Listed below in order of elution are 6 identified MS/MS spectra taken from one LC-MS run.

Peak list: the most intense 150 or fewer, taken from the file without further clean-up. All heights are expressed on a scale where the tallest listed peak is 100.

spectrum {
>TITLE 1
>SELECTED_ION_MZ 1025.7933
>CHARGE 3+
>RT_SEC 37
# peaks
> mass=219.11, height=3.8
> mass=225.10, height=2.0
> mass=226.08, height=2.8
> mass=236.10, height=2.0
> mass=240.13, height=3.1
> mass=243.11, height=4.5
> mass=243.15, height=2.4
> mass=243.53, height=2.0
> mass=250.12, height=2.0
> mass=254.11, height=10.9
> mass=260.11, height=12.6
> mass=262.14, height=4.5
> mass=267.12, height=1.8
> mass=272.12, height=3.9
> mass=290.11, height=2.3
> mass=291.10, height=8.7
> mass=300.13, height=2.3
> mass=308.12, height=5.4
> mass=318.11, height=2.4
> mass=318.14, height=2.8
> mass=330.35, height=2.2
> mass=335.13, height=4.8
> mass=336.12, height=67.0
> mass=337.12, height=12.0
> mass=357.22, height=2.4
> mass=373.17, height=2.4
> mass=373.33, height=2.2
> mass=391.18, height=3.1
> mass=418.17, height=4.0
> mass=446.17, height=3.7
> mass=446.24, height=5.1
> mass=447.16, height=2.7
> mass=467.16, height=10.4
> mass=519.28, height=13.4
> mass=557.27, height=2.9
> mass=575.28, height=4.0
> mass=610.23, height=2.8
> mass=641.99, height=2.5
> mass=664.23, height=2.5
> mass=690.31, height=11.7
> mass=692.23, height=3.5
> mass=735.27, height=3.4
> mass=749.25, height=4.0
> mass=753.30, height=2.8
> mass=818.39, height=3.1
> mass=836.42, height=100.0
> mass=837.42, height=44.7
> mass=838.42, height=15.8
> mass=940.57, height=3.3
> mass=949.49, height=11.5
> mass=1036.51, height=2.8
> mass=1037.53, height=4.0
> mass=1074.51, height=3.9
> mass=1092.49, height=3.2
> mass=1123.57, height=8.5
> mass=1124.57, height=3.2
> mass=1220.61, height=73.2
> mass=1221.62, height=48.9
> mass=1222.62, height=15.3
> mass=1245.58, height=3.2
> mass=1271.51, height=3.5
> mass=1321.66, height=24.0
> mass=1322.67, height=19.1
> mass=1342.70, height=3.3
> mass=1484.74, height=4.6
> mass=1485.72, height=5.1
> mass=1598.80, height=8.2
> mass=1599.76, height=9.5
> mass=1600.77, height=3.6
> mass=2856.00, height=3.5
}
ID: DGYMQNGYYGSLQNYTPSSLPGYKEDK
Probability: 99%
Mods: none
Precursor error: -0.8 ppm
Source protein: Catalase (katA, P77872)
Position in protein: 369-395
Species: Helicobacter pylori
Annotation: 243.11 int QN | 254.11 int PSS-H2O | 260.11 int MQ | 262.14 y2 | 272.12 int PSS | 300.13 int QNG | 308.12 a3 | 318.11 b3-H2O | 318.14 int PGY | 335.13 int NGY | 336.12 b3 | 337.12 b3 13C | 373.17 y3-H2O | 391.18 y3 | 446.24 int PGYK | 467.16 b4 | 519.28 y4 | 575.28 int PGYKE | 690.31 int PGYKED | 692.23 b6-NH3 | 749.25 b7-NH3 | 818.39 y7-H2O | 836.42 y7 | 837.42 y7 13C | 838.42 y7 13C2 | 949.49 y8 | 1036.51 y9 | 1123.57 y10 | 1124.57 y10 13C | 1220.61 y11 | 1221.62 y11 13C | 1222.62 y11 13C2 | 1321.66 y12 | 1322.67 y12 13C | 1484.74 y13

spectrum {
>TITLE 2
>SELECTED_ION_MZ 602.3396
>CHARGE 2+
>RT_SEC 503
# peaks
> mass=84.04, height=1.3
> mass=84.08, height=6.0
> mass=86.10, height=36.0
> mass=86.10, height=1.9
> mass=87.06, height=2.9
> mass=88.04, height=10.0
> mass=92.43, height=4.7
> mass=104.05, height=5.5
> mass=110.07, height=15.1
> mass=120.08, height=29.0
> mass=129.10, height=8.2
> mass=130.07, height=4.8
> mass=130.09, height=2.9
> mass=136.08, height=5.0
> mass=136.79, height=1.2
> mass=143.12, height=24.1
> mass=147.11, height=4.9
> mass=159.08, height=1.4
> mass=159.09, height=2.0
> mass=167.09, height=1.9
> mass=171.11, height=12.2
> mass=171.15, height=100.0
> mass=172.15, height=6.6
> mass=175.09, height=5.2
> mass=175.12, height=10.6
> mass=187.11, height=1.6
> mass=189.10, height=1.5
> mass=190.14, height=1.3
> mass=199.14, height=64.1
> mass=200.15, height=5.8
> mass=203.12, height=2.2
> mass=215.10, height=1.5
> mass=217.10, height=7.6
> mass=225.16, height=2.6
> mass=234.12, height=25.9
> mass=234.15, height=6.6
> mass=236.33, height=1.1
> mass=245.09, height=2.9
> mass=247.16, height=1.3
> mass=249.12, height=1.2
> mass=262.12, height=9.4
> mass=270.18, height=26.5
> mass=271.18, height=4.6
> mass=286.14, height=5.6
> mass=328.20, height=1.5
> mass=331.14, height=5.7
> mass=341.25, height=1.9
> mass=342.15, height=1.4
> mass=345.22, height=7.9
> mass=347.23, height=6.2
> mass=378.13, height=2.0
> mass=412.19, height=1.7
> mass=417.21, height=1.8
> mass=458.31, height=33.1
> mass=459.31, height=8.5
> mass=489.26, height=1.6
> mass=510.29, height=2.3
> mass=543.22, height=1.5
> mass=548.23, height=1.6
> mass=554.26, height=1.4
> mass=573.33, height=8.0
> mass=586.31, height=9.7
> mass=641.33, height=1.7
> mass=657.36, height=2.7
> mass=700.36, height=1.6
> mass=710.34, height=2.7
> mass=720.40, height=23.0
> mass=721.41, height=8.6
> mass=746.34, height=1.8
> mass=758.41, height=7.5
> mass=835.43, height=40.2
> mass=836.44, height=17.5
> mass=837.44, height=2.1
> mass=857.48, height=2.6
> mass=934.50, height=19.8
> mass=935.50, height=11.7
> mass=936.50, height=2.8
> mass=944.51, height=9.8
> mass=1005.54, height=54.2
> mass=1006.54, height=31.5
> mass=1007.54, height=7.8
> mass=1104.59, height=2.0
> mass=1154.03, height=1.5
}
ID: VVAVDFDIGLR
Probability: 99%
Mods: none
Precursor error: -1.1 ppm
Source protein: Septum site-determining protein MinD (minD, O25098)
Position in protein: 34-44
Species: Helicobacter pylori
Annotation: 86.10 imm(L/I) | 88.04 imm(D) | 120.08 imm(F) | 143.12 int VA-CO | 171.11 int VA | 171.15 a2 | 172.15 a2 13C | 175.12 y1 | 187.11 int VD-CO | 199.14 b2 | 200.15 b2 13C | 215.10 int VD | 270.18 b3 | 271.18 b3 13C | 286.14 int AVD | 328.20 y3-NH3 | 345.22 y3 | 378.13 int DFD | 458.31 y4 | 573.33 y5 | 720.40 y6 | 721.41 y6 13C | 835.43 y7 | 836.44 y7 13C | 837.44 y7 13C2 | 934.50 y8 | 935.50 y8 13C | 1005.54 y9 | 1006.54 y9 13C | 1007.54 y9 13C2 | 1104.59 y10

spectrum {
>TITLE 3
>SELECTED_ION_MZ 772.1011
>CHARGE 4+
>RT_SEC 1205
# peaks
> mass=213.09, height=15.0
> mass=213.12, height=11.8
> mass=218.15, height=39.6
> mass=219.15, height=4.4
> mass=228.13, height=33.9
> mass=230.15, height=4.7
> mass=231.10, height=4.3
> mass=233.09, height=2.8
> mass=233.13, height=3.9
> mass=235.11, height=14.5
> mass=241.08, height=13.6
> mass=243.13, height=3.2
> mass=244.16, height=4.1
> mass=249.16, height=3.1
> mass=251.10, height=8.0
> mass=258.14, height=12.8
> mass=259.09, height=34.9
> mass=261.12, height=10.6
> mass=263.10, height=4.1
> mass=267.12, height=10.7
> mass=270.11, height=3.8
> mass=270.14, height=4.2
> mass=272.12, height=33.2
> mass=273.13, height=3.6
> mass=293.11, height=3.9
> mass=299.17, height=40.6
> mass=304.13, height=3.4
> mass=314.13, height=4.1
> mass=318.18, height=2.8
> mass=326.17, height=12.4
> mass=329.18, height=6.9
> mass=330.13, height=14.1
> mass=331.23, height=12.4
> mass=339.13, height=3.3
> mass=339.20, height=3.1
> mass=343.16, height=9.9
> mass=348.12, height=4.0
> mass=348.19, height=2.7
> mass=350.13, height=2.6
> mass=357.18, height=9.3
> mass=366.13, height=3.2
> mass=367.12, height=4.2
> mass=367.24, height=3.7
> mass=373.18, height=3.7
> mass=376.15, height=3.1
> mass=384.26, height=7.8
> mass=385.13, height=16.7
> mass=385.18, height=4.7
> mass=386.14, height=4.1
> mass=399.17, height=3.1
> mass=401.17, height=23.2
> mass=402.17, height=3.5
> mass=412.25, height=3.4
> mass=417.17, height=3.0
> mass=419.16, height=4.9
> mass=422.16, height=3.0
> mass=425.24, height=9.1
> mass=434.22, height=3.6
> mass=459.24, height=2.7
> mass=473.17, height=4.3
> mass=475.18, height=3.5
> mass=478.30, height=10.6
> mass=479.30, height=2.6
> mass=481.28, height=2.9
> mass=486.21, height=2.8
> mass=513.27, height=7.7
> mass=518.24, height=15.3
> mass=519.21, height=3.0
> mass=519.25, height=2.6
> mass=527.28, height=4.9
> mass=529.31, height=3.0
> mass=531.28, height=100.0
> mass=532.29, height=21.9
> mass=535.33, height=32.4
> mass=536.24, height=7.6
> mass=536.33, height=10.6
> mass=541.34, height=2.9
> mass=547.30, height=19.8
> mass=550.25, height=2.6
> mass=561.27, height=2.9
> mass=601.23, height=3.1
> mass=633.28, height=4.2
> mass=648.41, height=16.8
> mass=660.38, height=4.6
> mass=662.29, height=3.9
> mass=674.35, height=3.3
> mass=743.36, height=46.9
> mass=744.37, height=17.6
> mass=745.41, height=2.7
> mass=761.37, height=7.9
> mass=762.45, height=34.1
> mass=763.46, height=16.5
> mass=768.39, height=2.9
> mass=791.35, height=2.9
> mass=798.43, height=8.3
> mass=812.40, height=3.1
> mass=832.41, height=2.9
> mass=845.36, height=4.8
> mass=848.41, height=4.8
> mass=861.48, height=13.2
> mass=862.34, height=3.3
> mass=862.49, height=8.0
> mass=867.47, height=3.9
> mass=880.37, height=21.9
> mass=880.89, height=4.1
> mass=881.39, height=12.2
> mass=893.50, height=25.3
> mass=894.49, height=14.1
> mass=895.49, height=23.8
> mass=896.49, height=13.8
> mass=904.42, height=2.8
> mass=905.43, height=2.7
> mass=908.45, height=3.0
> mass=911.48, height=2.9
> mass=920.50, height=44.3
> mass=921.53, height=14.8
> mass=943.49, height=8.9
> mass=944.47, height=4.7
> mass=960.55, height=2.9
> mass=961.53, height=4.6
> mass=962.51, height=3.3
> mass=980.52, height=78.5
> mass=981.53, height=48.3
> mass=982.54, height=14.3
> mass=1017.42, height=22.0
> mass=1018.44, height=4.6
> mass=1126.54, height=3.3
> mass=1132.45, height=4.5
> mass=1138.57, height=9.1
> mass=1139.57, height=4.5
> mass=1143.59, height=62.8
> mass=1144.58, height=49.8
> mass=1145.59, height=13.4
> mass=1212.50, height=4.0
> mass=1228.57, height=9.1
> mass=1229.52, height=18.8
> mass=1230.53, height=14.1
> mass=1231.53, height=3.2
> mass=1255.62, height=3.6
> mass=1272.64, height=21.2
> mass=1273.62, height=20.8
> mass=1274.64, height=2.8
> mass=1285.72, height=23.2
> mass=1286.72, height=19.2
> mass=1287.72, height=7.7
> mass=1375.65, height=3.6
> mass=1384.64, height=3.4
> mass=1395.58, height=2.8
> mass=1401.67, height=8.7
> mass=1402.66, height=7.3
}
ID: ALNIDFSSLYSDPDGDFPNHHPDPSEAK
Probability: 90%
Mods: none
Precursor error: +0.5 ppm
Annotation: 218.15 y2 | 219.15 y2 13C | 270.11 int PDG | 299.17 b3 | 314.13 int PSE | 329.18 y3-H2O | 343.16 int NID | 348.12 int YSD-H2O | 350.13 int DFS | 366.13 int YSD | 384.26 a4 | 412.25 b4 | 434.22 y4 | 513.27 y5-H2O | 527.28 b5 | 531.28 y5 | 674.35 b6 | 743.36 y7 | 744.37 y7 13C | 761.37 b7 | 848.41 b8 | 880.37 y16^2 | 943.49 b9-H2O | 944.47 b9-NH3 | 1228.57 y11 | 1375.65 y12

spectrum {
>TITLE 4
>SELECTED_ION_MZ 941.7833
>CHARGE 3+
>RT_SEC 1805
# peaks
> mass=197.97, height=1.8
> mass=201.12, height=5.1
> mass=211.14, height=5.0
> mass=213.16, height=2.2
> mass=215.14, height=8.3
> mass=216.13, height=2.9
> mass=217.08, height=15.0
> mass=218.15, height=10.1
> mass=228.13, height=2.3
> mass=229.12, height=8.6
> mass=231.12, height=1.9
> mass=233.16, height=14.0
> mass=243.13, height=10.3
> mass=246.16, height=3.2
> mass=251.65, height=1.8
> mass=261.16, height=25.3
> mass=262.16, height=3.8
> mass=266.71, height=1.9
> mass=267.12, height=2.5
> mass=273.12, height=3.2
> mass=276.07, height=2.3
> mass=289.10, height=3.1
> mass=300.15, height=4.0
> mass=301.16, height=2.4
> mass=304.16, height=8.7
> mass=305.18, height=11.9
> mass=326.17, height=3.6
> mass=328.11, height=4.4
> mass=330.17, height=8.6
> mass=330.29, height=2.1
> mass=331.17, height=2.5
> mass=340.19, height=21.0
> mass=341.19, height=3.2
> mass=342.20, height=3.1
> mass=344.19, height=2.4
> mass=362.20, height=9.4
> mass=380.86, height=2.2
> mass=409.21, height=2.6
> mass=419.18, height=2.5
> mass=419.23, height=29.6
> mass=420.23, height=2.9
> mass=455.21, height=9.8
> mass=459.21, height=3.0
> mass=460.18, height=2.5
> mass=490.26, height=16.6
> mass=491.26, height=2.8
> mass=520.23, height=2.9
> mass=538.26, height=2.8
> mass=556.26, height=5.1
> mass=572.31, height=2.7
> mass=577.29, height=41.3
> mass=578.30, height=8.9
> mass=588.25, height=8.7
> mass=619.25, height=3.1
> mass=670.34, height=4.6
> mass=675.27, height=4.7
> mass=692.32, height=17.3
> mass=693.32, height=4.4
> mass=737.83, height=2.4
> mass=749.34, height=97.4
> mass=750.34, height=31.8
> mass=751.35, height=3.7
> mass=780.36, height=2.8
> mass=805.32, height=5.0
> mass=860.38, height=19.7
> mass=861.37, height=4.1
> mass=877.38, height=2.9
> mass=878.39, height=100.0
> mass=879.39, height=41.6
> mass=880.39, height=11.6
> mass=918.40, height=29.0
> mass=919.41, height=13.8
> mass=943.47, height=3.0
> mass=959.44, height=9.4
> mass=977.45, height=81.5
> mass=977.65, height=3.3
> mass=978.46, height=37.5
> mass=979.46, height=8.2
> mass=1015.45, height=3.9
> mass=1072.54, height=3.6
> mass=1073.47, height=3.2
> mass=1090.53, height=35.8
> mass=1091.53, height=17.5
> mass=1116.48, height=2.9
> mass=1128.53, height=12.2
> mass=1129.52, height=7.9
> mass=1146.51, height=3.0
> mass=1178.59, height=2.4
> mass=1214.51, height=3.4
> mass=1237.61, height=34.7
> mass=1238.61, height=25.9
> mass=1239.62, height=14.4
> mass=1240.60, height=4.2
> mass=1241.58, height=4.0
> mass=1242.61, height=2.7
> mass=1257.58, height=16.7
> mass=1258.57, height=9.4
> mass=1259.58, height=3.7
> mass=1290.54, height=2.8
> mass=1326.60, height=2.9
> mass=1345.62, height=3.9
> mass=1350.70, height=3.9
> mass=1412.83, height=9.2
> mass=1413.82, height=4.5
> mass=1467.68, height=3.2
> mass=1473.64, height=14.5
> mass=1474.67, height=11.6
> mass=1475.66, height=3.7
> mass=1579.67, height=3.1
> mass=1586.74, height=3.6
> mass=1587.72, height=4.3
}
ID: LADC(+57.02)QSKDPLESEIFLVEGDSAGGSAK
Probability: 99%
Mods: carbamidomethylation on C4
Precursor error: +0.0 ppm
Source protein: DNA gyrase subunit B (gyrB, P55992)
Position in protein: 405-431
Species: Helicobacter pylori
Annotation: 201.12 y2-NH3 | 211.14 int PL | 213.16 int LV | 215.14 int LE-CO | 216.13 int SK | 217.08 int ES | 218.15 y2 | 229.12 int VE | 233.16 int IF-CO | 243.13 int LE | 261.16 int IF | 262.16 int IF 13C | 273.12 int SAGG | 276.07 int DC(+57.02) | 289.10 int C(+57.02)Q | 300.15 b3 | 305.18 y3 | 326.17 int DPL | 330.17 int LES | 340.19 int PLE | 341.19 int PLE 13C | 342.20 int LVE | 344.19 y4-H2O | 362.20 y4 | 419.23 y5 | 420.23 y5 13C | 455.21 int DPLE | 459.21 int LESE | 460.18 b4 | 490.26 y6 | 491.26 y6 13C | 556.26 b10-NH3^2 | 577.29 y7 | 578.30 y7 13C | 588.25 b5 | 675.27 b6 | 692.32 y8 | 693.32 y8 13C | 749.34 y9 | 750.34 y9 13C | 751.35 y9 13C2 | 860.38 y10-H2O | 861.37 y10-H2O 13C | 878.39 y10 | 879.39 y10 13C | 880.39 y10 13C2 | 918.40 b8 | 919.41 b8 13C | 959.44 y11-H2O | 977.45 y11 | 978.46 y11 13C | 979.46 y11 13C2 | 1015.45 b9 | 1072.54 y12-H2O | 1090.53 y12 | 1091.53 y12 13C | 1128.53 b10 | 1237.61 y13 | 1238.61 y13 13C | 1239.62 y13 13C2 | 1257.58 b11 | 1258.57 b11 13C | 1259.58 b11 13C2 | 1326.60 b12-H2O | 1350.70 y14 | 1473.64 b13 | 1586.74 b14

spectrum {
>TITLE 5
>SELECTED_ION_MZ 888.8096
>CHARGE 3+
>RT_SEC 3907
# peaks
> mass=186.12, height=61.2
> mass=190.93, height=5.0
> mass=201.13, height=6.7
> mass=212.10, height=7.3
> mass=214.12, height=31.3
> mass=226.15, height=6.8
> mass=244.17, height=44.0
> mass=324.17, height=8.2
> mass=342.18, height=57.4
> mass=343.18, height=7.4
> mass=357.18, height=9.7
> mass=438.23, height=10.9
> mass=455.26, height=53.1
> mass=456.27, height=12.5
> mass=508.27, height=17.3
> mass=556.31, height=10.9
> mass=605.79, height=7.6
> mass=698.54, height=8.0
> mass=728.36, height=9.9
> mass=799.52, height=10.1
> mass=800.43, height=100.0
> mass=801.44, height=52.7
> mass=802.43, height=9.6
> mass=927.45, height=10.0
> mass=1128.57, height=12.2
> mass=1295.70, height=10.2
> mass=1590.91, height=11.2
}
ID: NVQIDPLFRPNDIAASIPFTPNPK
Probability: 90%
Mods: none
Precursor error: -0.1 ppm
Source protein: TonB-dependent receptor (RGC53_05860, A0AAW8XG62)
Position in protein: 355-378
Species: Helicobacter pylori
Annotation: 186.12 a2 | 212.10 int PN | 214.12 b2 | 226.15 y2-H2O | 244.17 y2 | 324.17 b3-H2O | 342.18 b3 | 343.18 b3 13C | 357.18 int QID | 438.23 b4-NH3 | 455.26 b4 | 456.27 b4 13C | 556.31 y5 | 800.43 y7 | 801.44 y7 13C

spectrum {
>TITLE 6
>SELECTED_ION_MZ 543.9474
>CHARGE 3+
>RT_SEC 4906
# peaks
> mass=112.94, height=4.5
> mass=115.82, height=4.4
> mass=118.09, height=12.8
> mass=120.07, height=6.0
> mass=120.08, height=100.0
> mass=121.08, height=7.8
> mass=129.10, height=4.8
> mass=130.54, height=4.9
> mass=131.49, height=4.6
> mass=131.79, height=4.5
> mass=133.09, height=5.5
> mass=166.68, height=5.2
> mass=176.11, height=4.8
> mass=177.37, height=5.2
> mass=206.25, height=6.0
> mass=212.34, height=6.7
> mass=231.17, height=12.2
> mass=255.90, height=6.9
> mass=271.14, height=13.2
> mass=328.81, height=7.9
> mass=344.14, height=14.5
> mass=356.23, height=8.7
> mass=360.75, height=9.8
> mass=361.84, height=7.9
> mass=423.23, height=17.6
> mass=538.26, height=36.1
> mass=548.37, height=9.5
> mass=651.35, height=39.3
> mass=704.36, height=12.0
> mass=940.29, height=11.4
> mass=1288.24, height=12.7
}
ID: FSELLNAGFIDTFR
Probability: 90%
Mods: none
Precursor error: +0.3 ppm
Annotation: 120.08 imm(F) | 121.08 imm(F) 13C | 423.23 y3 | 538.26 y4 | 651.35 y5 | 704.36 b6

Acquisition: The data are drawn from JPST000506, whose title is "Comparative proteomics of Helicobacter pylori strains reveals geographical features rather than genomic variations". The sample: organism: Helicobacter pylori. The enzyme used for digestion was trypsin.